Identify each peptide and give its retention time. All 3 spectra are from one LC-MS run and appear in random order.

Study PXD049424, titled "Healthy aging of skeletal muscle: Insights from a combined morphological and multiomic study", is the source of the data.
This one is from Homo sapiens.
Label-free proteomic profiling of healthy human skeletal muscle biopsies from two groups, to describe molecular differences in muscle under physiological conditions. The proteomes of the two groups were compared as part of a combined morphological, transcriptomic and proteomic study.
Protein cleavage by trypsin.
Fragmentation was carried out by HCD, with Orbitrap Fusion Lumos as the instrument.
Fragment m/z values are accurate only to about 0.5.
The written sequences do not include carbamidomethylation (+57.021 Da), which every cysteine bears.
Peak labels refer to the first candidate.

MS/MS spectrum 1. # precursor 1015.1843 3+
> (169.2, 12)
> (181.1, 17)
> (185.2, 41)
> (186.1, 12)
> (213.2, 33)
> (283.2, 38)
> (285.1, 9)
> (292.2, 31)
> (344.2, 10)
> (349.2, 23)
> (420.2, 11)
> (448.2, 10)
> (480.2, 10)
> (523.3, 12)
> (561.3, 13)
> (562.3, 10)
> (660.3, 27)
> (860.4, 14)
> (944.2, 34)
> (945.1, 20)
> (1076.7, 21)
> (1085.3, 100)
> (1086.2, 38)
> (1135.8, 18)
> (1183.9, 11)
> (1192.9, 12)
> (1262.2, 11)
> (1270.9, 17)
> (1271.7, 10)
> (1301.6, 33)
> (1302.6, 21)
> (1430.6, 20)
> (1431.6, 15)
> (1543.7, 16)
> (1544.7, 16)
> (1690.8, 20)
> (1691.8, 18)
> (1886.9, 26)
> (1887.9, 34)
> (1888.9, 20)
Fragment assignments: {"y4": 523.3, "y7 +SLH": 860.4, "y11": 1301.6, "y12 +E": 1430.6, "y13 +L": 1543.7, "y14 +F": 1690.8, "y16 +PV": 1886.9, "y16++": 944.2, "y19++ +PGQ": 1085.3, "y23++": 1270.9, "b2 +VI": 213.2, "b5 +YQG": 561.3, "a2": 185.2, "y5 or b6": 660.3, "y20++ or b21++": 1135.8, "b22++ or y21++": 1192.9, "y11 13C": 1302.6, "y12 13C": 1431.6, "y13 13C": 1544.7, "y14 13C": 1691.8, "y16 13C": 1887.9}
Leading candidate: VIYQGVNTPGQPVFLEGQQQSLHNKDF
Confidence: very strong
Competing matches: -
Elution time: 58.3 minutes

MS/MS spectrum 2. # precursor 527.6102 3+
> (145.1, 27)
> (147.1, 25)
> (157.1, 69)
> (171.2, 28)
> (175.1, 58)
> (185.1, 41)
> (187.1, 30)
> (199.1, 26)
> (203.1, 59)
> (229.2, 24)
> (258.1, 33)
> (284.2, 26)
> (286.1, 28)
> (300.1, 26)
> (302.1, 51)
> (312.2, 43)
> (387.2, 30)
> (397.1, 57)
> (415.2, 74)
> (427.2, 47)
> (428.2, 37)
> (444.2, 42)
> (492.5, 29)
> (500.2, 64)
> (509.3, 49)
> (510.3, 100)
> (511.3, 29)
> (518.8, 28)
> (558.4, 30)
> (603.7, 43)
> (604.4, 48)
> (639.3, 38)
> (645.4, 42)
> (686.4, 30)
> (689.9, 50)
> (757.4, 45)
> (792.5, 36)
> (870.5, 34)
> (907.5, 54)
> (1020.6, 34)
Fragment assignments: {"y1 +K": 147.1, "y5": 558.4, "y6 +S": 645.4, "y7 +F": 792.5, "y7++": 397.1, "y8 +D": 907.5, "y9 +L": 1020.6, "y11++ +GE": 603.7, "y12++ +A": 639.3, "y13++ +T": 689.9, "b2 +SD": 203.1, "b2-H2O": 185.1, "b3-H2O": 286.1, "a2": 175.1}
Leading candidate: SDTAGELDFSGLLKK
Confidence: very strong
Competing matches: -
Elution time: 56.0 minutes

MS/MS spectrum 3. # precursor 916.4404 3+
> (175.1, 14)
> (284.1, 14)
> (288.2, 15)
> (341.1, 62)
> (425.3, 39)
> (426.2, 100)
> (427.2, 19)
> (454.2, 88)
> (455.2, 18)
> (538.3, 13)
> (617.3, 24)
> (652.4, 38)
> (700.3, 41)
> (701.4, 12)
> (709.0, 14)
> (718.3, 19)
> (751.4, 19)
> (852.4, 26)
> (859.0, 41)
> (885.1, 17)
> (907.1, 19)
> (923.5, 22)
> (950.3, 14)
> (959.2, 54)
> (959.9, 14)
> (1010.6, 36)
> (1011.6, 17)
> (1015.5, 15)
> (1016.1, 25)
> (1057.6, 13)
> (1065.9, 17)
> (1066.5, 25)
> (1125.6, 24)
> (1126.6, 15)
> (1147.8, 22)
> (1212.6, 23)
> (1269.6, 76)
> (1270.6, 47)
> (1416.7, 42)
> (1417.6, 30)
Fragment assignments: {"y1 +R": 175.1, "y2 +I": 288.2, "y3 +H": 425.3, "y4 +I": 538.3, "y5 +N": 652.4, "y6 +V": 751.4, "y7 +T": 852.4, "y8 +A": 923.5, "y9 +S": 1010.6, "y10 +D": 1125.6, "y11 +S": 1212.6, "y12 +G": 1269.6, "y13 +F": 1416.7, "y13++": 709.0, "y16++ +GNE": 859.0, "y18++ +SL": 959.2, "y19++ +L": 1015.5, "y20++ +T": 1066.5, "y21++ +Y": 1147.8, "b3 +[-17.0265]-QDG": 284.1, "b4 +G": 341.1, "b5 +L": 454.2, "b6 +Y": 617.3, "b7 +T": 718.3, "b7-H2O": 700.3, "a5": 426.2, "b5 13C": 455.2, "b7-H2O 13C": 701.4, "y9 13C": 1011.6, "y10 13C": 1126.6, "y12 13C": 1270.6, "y13 13C": 1417.6}
Leading candidate: [-17.0265]-QDGGLYTLSLGNEFGSDSATVNIHIR
Confidence: strong
Competing matches: -
Elution time: 85.1 minutes